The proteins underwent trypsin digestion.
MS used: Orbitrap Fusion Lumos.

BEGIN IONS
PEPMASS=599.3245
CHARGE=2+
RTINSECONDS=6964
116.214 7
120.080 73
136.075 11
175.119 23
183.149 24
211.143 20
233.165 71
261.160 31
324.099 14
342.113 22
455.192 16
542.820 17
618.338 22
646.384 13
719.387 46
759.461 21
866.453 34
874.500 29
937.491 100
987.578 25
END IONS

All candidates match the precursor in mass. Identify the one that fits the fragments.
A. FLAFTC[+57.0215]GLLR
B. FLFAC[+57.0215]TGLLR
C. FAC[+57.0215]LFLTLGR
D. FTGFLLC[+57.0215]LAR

(A)
Number of matched b and y ions: 6 for A, 4 for B, 1 for C and 1 for D.

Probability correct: 99%
Peak labels:
120.080,imm. F
175.119,y1
233.165,a2
261.160,b2
618.338,y5
719.387,y6
866.453,y7
937.491,y8